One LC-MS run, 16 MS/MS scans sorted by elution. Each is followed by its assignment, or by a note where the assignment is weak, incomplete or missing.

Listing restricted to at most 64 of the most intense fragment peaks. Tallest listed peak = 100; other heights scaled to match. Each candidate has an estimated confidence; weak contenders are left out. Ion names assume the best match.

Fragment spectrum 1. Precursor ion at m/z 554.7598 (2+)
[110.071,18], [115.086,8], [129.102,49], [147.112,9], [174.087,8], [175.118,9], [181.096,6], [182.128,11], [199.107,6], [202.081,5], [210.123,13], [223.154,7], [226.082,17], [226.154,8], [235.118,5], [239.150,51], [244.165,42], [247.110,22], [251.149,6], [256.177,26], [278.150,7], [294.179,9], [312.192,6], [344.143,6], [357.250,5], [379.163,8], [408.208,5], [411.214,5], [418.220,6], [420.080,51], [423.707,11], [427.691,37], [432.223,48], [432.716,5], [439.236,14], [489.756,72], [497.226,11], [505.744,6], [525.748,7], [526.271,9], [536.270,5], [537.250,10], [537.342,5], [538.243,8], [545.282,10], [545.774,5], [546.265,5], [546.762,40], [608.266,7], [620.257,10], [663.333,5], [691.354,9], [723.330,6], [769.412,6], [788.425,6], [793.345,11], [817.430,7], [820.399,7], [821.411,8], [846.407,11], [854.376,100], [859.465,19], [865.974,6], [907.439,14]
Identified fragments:
129.10 y1-H2O
147.11 y1
174.09 a2
202.08 b2
691.35 y6
820.40 y7
907.44 y8
Peptide candidates:
* NSSETNTLDK - 0.90
Modifications: none
Calculated monoisotopic mass: 1107.5044 Da
Intensity explained: 10%
Bond coverage: 4 of 9

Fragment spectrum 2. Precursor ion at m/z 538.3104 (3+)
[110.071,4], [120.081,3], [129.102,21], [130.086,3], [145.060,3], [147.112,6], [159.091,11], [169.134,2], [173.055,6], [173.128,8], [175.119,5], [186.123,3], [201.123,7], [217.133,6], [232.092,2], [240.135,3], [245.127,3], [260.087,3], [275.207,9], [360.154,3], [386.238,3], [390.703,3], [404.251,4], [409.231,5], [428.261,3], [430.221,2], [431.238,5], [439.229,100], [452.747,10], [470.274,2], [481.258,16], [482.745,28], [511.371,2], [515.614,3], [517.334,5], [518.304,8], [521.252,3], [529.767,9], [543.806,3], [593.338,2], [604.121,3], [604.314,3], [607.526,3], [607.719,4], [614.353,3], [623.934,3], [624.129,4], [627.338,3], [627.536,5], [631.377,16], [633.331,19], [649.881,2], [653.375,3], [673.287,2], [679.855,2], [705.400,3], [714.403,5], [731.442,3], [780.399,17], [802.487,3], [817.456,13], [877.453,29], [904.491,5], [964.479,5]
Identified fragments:
110.07 imm(H)
120.08 imm(F)
175.12 y1
186.12 b2
470.27 y8²⁺
543.81 y9²⁺
593.34 y10²⁺
649.88 y11²⁺
705.40 y12-H2O²⁺
714.40 y12²⁺
731.44 y6
802.49 y7
Peptide candidates:
* GKELVFHATVKEVR - 0.90
Modifications: none
Calculated monoisotopic mass: 1611.9097 Da
Intensity explained: 8%
Bond coverage: 8 of 13
Likely co-fragmented peptide: DGSWNIEKK/2 at m/z 538.77, with y1 147.11, b2 173.06, b3 260.09, y2 275.21, y3 404.25, y4 517.33, y5 631.38, y6 817.46, y7 904.49

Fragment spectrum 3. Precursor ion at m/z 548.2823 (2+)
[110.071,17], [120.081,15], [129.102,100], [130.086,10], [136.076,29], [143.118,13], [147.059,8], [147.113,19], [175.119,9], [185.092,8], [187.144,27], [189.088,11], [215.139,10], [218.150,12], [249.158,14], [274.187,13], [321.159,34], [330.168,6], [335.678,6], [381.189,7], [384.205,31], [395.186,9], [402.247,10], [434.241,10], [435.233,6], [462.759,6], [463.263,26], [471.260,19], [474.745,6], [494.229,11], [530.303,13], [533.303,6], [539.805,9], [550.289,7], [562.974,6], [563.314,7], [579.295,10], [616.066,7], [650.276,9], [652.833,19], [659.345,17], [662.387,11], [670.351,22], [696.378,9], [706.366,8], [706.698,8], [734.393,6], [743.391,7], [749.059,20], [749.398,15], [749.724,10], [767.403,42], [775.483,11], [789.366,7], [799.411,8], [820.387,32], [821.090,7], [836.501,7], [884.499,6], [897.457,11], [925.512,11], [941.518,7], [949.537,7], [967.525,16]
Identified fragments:
120.08 imm(F)
129.10 y1-H2O
130.09 y1-NH3
147.11 y1
218.15 y2
474.75 y9²⁺
650.28 y6
820.39 y8
Peptide candidates:
* FKGLGEMDAK - 0.90
Modifications: none
Calculated monoisotopic mass: 1094.5430 Da
Intensity explained: 23%
Bond coverage: 5 of 9
Likely co-fragmented peptide: TGDAHLGHVFTDGPKEQGGLR/4 at m/z 548.78, with y1 175.12, y4 402.25, y5 530.30, y6 659.35, b8 789.37, y8 884.50, y9 941.52

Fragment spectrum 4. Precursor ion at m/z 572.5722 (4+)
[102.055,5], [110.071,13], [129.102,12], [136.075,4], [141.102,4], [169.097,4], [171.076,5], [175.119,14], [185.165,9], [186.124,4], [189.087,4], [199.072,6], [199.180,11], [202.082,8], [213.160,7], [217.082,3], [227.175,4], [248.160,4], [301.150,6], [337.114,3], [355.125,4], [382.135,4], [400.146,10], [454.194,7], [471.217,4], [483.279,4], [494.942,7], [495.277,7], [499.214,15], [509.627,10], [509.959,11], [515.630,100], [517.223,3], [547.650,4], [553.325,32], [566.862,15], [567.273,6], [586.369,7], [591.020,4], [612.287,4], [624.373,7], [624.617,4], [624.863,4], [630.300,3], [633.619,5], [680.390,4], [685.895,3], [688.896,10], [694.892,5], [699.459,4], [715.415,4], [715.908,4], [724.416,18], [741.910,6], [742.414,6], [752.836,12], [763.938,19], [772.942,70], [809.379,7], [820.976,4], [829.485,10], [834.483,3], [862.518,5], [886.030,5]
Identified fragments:
102.06 a1
110.07 imm(H)
141.10 internal-PA-CO
169.10 internal-PA
175.12 y1
185.17 internal-VI-CO
186.12 internal-GK
189.09 a2
199.07 b2-H2O
199.18 internal-IL-CO
202.08 internal-SN
213.16 internal-VI
217.08 b2
227.18 internal-IL
301.15 internal-SNV
400.15 b4-H2O
483.28 y12³⁺
499.21 b5-H2O
515.63 y13³⁺
517.22 b5
553.33 y14³⁺
566.86 y9²⁺
591.02 y15³⁺
624.37 y10²⁺
680.39 y11-NH3²⁺
688.90 y11²⁺
715.42 y12-H2O²⁺
715.91 y12-NH3²⁺
724.42 y12²⁺
763.94 y13-H2O²⁺
772.94 y13²⁺
820.98 y14-NH3²⁺
829.49 y14²⁺
886.03 y15²⁺
Peptide candidates:
* ESSNVILPAEDGKLRPHLRR - 0.90
Modifications: none
Calculated monoisotopic mass: 2286.2557 Da
Intensity explained: 72%
Bond coverage: 9 of 19

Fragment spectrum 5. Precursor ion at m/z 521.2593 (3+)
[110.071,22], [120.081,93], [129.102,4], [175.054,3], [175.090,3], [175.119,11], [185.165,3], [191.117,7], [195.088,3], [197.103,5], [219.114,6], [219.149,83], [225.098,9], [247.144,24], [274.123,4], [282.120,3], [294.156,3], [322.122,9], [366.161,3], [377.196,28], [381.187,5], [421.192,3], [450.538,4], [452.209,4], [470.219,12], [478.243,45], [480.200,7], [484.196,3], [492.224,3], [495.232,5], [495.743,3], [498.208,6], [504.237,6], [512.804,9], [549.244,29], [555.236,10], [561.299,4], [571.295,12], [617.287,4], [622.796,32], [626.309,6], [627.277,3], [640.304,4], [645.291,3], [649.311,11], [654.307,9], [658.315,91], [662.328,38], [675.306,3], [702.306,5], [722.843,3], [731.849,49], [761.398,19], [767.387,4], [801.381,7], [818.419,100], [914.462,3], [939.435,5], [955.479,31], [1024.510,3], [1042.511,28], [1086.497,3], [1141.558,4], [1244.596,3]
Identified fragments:
110.07 imm(H)
120.08 imm(F)
175.05 internal-AC
175.12 y1
191.12 internal-FA-CO
195.09 internal-HG
197.10 internal-SH-CO
219.11 internal-FA
219.15 a2
225.10 internal-SH
247.14 b2
274.12 internal-ACV
282.12 internal-SHG
294.16 internal-HGV
322.12 internal-FAC
377.20 y3
381.19 internal-VSHG
421.19 b4
478.24 y9²⁺
492.22 y4
549.24 y5
571.30 y11²⁺
622.80 y12²⁺
649.31 y13-H2O²⁺
658.32 y13²⁺
662.33 y6
722.84 y14-H2O²⁺
731.85 y14²⁺
761.40 y7
818.42 y8
955.48 y9
1042.51 y10
1244.60 y12
Peptide candidates:
* VFACVSHGVLGDMAR - 0.99
Modifications: none
Calculated monoisotopic mass: 1560.7541 Da
Intensity explained: 84%
Bond coverage: 13 of 14

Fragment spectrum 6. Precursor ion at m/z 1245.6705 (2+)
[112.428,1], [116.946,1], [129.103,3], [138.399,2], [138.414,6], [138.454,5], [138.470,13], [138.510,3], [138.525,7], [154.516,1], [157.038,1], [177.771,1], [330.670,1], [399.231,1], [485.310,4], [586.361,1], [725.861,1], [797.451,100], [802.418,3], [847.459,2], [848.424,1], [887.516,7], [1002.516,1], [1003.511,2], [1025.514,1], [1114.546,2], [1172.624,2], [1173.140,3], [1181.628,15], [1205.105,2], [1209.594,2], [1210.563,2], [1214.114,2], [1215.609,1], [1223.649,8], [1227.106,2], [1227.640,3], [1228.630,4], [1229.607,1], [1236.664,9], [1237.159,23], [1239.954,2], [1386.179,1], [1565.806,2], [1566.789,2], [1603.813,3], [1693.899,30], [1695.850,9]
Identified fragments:
129.10 y1-H2O
399.23 b3
485.31 y5
586.36 y6
797.45 b7
802.42 b14²⁺
847.46 y16²⁺
887.52 y9
1003.51 b18²⁺
1172.62 b22²⁺
1236.66 p-H2O²⁺
1237.16 p-NH3²⁺
1603.81 b14
1693.90 y16
Peptide candidates:
* IRELGIDPYGARFDVTTTPAGLK - 0.90
Modifications: none
Calculated monoisotopic mass: 2489.3278 Da
Intensity explained: 64%
Bond coverage: 6 of 22

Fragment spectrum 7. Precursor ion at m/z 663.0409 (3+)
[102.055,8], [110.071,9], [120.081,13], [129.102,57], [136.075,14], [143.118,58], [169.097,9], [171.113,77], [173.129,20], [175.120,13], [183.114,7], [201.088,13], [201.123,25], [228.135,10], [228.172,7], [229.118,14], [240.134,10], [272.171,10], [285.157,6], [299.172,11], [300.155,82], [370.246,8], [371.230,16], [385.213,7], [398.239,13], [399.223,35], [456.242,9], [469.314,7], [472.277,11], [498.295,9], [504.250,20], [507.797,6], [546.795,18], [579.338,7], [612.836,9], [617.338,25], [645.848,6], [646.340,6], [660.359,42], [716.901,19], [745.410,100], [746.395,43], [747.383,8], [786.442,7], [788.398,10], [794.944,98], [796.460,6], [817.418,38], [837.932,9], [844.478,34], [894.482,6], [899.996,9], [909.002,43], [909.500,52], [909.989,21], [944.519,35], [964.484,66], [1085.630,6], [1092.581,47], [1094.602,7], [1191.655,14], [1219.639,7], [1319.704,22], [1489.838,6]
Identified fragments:
102.06 imm(E)
120.08 imm(F)
143.12 a2
171.11 b2
173.13 internal-LS-CO
175.12 y1
183.11 internal-LS-H2O
201.09 internal-AE
201.12 internal-LS
228.14 internal-GIG
228.17 internal-VK
229.12 internal-EV
299.17 internal-GIGA
300.16 b3
371.23 a4
399.22 b4
498.30 b5
504.25 y4
546.80 y9²⁺
617.34 y5
660.36 y12²⁺
716.90 y13²⁺
745.41 y14²⁺
786.44 y15-NH3²⁺
794.94 y15²⁺
796.46 b9
817.42 y7
844.48 y16²⁺
900.00 y17-H2O²⁺
909.00 y17²⁺
909.50 y17²⁺ M+1
944.52 y18²⁺
964.48 y8
1092.58 y9
1191.66 y10
1319.70 y12
Peptide candidates:
* VAEVVGIGAVKFAELSQNR - 0.99
Modifications: none
Calculated monoisotopic mass: 1986.0898 Da
Intensity explained: 77%
Bond coverage: 14 of 18

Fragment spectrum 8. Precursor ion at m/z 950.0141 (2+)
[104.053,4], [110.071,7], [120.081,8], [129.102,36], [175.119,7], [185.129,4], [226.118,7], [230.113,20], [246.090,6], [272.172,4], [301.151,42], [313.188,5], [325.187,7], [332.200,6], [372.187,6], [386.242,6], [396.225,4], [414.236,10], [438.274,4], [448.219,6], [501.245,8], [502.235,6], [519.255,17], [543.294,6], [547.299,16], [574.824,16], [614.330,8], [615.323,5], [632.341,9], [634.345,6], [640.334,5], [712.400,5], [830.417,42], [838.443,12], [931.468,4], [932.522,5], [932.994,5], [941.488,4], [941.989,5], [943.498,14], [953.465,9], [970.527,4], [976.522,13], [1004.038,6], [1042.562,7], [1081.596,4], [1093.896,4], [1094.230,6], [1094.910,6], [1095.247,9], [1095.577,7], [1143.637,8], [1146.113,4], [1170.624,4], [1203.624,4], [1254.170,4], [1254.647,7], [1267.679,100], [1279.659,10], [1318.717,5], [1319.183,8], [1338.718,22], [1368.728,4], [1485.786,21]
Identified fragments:
120.08 imm(F)
175.12 y1
185.13 internal-AI
226.12 internal-PQ
230.11 b2
272.17 y2
301.15 b3
313.19 internal-QAI
325.19 internal-PQV
332.20 internal-AIF
386.24 a4
396.23 b4-H2O
414.24 b4
438.27 internal-PQVI
543.29 b5-H2O
547.30 y4
614.33 b6-H2O
632.34 b6
634.35 y11²⁺
830.42 y7
943.50 y8
1042.56 y9
1170.62 y10
1267.68 y11
1338.72 y12
1485.79 y13
Peptide candidates:
* TQAIFAPQVIPADQFPR - 0.99
Modifications: none
Calculated monoisotopic mass: 1898.0050 Da
Intensity explained: 58%
Bond coverage: 12 of 16

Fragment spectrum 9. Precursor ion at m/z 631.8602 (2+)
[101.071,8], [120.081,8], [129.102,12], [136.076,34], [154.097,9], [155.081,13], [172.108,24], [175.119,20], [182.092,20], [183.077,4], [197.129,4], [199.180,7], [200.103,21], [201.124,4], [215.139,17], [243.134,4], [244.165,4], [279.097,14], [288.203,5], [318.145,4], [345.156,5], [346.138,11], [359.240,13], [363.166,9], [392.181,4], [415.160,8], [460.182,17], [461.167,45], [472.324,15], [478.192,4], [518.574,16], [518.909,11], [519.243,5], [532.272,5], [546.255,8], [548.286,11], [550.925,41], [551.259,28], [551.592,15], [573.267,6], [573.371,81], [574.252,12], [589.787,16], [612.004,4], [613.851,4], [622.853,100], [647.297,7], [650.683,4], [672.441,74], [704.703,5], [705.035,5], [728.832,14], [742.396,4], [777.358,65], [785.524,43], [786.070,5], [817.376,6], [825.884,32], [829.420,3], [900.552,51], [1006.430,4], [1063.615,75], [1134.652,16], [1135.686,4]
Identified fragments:
101.07 a1
136.08 imm(Y)
172.11 a2
175.12 y1
182.09 b2-H2O
183.08 b2-NH3
197.13 internal-TL-H2O
200.10 b2
201.12 internal-VT
215.14 internal-TL
279.10 internal-YD
288.20 y2
345.16 b3-H2O
346.14 b3-NH3
359.24 y3
363.17 b3
392.18 internal-YDL
460.18 b4-H2O
461.17 b4-NH3
472.32 y4
478.19 b4
573.27 b5-H2O
573.37 y5
574.25 b5-NH3
622.85 p-H2O²⁺
672.44 y6
785.52 y7
900.55 y8
1063.62 y9
1134.65 y10
Peptide candidates:
* QAYDLVTLALR - 0.99
Modifications: none
Calculated monoisotopic mass: 1261.7030 Da
Intensity explained: 66%
Bond coverage: 10 of 10

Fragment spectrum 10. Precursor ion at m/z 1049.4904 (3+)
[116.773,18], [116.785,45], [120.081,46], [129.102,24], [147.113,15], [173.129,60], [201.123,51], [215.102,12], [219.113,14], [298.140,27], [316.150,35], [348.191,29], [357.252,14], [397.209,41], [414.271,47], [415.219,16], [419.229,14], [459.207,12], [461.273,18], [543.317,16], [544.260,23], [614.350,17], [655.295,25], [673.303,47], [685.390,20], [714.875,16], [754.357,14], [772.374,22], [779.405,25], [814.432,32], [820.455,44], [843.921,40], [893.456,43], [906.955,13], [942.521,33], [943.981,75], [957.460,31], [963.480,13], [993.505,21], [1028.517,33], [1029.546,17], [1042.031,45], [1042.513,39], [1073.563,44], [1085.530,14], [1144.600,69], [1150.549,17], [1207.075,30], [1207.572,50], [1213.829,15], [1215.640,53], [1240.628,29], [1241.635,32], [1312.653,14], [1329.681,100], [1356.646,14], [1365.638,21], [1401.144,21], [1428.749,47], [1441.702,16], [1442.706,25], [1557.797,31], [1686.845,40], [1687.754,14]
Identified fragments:
120.08 imm(F)
129.10 y1-H2O
147.11 y1
173.13 a2
201.12 b2
348.19 b3
419.23 b4
461.27 y4
543.32 y5-NH3
820.46 y7
1240.63 y11
1241.64 y11 M+1
1441.70 y13
1442.71 y13 M+1
1687.75 b16-H2O
Peptide candidates:
* SIFACNVNEDELADAISNPDAHPYVSQVK - 0.90
Modifications: none
Calculated monoisotopic mass: 3145.4662 Da
Intensity explained: 22%
Bond coverage: 8 of 28

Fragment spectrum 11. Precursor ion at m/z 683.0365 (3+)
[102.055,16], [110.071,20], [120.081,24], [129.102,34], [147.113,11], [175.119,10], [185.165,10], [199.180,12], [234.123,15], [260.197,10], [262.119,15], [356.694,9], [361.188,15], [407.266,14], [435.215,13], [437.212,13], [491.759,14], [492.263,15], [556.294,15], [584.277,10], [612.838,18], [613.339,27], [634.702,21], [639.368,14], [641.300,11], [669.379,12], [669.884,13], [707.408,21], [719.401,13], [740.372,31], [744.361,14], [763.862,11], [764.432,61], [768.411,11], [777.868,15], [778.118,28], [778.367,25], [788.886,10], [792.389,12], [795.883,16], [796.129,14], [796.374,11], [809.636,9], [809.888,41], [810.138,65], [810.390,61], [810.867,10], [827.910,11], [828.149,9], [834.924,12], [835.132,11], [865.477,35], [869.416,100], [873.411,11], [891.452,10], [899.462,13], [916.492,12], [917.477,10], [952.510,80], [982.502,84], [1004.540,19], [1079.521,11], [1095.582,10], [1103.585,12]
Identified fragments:
102.06 imm(E)
110.07 imm(H)
120.08 imm(F)
129.10 y1-H2O
147.11 y1
260.20 y2
407.27 y3
435.22 b8²⁺
437.21 b4
491.76 b9²⁺
492.26 b9²⁺ M+1
584.28 b5
641.30 b6
707.41 y7
740.37 b7
764.43 y8
865.48 y9
869.42 b8
952.51 y10
982.50 b9
1095.58 b10
Peptide candidates:
* GLHEFGVELISTGGTAAFLK - 0.99
Modifications: none
Calculated monoisotopic mass: 2046.0786 Da
Intensity explained: 47%
Bond coverage: 13 of 19

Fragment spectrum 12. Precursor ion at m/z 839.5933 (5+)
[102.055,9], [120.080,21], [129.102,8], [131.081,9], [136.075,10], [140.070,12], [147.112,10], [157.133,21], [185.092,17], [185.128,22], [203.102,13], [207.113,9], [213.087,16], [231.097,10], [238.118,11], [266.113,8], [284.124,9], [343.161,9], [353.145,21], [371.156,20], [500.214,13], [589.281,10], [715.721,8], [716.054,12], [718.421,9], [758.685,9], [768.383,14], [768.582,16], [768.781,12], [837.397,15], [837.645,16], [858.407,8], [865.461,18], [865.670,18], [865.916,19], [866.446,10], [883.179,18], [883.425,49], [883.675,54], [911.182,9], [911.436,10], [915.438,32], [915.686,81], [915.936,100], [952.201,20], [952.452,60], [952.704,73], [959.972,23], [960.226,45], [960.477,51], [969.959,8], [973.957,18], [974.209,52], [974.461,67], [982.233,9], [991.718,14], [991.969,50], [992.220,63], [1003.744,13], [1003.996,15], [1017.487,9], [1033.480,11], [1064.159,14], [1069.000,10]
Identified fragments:
102.06 a1
120.08 imm(F)
129.10 y1-H2O
147.11 y1
203.10 y3²⁺
213.09 b2-H2O
231.10 b2
284.12 b3-H2O
371.16 b4-H2O
589.28 y5
758.69 y19³⁺
858.41 y22³⁺
1033.48 y17²⁺
1069.00 y18²⁺
Peptide candidates:
* ETASFEALRPSSDMVGLEHAFNLATRENEEWSPSEEK - 0.60

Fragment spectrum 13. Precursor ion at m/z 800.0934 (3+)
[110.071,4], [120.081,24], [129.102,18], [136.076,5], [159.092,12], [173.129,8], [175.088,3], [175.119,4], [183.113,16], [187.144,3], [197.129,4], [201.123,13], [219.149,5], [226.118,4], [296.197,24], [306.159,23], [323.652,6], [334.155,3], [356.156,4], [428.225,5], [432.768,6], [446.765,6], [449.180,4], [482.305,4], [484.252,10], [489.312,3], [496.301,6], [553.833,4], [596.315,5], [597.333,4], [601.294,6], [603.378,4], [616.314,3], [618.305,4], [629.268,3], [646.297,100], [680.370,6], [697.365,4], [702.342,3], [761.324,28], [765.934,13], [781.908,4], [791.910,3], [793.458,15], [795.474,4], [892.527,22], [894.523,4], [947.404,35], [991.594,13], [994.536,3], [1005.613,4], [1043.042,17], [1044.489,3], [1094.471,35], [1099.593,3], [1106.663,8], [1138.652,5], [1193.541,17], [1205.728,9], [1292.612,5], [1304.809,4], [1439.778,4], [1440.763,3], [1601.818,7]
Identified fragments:
120.08 imm(F)
159.09 imm(W)
173.13 a2
175.12 y1
183.11 b2-H2O
197.13 internal-PV
201.12 b2
226.12 internal-PQ
296.20 b3-H2O
306.16 y2
323.65 y5²⁺
334.16 internal-FW
356.16 internal-PSGN
449.18 internal-FWD
484.25 internal-PSGNK
553.83 b11²⁺
629.27 y5-NH3
646.30 y5
761.32 y6
947.40 y7
1043.04 y18²⁺
1094.47 y8
1106.66 b11
1193.54 y9
1205.73 b12
1292.61 y10
1601.82 y13
Peptide candidates:
* VTLPSGNKPVLVVFWDPQDMR - 0.99
Modifications: none
Calculated monoisotopic mass: 2397.2515 Da
Intensity explained: 67%
Bond coverage: 11 of 20

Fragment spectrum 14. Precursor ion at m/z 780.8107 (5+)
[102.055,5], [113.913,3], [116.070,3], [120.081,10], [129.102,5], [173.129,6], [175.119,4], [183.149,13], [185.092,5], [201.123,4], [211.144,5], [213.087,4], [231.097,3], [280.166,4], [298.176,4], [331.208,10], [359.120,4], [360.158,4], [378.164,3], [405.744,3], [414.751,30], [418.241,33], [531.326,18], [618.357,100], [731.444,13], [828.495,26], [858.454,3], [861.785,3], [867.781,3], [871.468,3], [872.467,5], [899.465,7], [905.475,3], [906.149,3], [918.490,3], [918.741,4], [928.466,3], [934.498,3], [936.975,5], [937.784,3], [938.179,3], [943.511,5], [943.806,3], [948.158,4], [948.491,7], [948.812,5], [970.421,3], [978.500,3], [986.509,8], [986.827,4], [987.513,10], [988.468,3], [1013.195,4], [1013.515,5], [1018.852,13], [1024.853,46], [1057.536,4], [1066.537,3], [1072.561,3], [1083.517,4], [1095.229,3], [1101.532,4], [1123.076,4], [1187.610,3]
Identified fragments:
102.06 a1
120.08 imm(F)
173.13 internal-IS-CO
175.12 y1
183.15 internal-PI-CO
201.12 internal-IS
211.14 internal-PI
213.09 b2-H2O
231.10 b2
280.17 internal-PIS-H2O
298.18 internal-PIS
331.21 y3
359.12 internal-NED
360.16 b3-H2O
378.16 b3
405.74 y8-H2O²⁺
414.75 y8²⁺
418.24 y4
531.33 y5
618.36 y6
731.44 y7
828.50 y8
867.78 b22³⁺
905.48 b23³⁺
943.51 y9
970.42 b8-H2O
978.50 b16-NH3²⁺
986.51 b25³⁺
1024.85 b26³⁺
1057.54 b18-NH3²⁺
1072.56 y10
1083.52 b9-H2O
1101.53 b9
1123.08 b19²⁺
Peptide candidates:
* ETFFYKDGIVEFVRQLGTNKEVINEDPISISGVR - 0.90
Modifications: none
Calculated monoisotopic mass: 3899.0105 Da
Intensity explained: 75%
Bond coverage: 15 of 33

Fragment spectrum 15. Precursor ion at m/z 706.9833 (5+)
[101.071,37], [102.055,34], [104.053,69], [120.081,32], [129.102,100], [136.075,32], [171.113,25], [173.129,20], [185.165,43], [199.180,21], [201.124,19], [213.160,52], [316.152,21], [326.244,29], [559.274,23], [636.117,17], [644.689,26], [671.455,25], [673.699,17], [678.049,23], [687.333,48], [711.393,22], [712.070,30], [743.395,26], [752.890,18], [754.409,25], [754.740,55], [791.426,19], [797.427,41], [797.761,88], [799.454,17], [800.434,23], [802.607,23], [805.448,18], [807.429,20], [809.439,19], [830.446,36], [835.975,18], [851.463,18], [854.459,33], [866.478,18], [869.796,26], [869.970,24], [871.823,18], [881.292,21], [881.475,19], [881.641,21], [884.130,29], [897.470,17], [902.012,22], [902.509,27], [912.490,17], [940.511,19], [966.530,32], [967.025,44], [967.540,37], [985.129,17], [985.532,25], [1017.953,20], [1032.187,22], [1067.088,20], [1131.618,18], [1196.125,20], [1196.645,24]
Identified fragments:
102.06 imm(E)
104.05 imm(M)
185.17 a2
213.16 b2
326.24 b3
644.69 y17³⁺
671.46 y6
711.39 y19³⁺
754.41 y20³⁺
754.74 y20³⁺ M+1
797.43 y21³⁺
797.76 y21³⁺ M+1
830.45 y22³⁺
866.48 y15²⁺
902.01 y16²⁺
902.51 y16²⁺ M+1
966.53 y17²⁺
967.03 y17²⁺ M+1
Peptide candidates:
* VIILMGSGAEAVEETVEAMMTRENAKVGVLKVR - 0.90
Modifications: none
Calculated monoisotopic mass: 3529.8670 Da
Intensity explained: 38%
Bond coverage: 10 of 32

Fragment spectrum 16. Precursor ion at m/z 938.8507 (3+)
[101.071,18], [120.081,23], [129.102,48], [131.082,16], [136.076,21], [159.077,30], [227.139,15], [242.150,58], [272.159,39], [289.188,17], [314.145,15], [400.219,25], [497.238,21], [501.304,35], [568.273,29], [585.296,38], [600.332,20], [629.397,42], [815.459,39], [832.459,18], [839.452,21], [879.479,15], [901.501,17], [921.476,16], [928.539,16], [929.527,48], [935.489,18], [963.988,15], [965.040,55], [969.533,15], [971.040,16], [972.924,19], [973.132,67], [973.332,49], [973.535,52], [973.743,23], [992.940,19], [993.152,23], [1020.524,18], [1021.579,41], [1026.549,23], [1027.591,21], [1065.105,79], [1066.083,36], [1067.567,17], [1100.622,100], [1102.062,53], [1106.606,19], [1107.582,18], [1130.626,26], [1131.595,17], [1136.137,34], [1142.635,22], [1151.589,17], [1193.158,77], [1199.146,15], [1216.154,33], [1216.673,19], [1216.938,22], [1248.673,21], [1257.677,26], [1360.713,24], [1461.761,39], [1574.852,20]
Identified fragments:
101.07 imm(Q)
129.10 y1-H2O
131.08 a2
159.08 b2
242.15 y4-H2O²⁺
272.16 b3
314.15 internal-QNA
400.22 b4
497.24 b5-NH3
501.30 y4
568.27 b6-NH3
585.30 b6
629.40 y5
971.04 y18-H2O²⁺
1027.59 y19-H2O²⁺
1106.61 y21-H2O²⁺
1142.64 y10-H2O
1199.15 y23-H2O²⁺
Peptide candidates:
* SALQNAASIAGLLLTTECVITDKPEKK - 0.60

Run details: The sample originates from Akkermansia muciniphila ATCC BAA-835. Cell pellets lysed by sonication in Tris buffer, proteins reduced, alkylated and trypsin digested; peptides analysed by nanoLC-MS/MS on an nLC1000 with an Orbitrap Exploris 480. Digest: trypsin. MS instrument: Orbitrap Exploris 480 | fragmentation: HCD.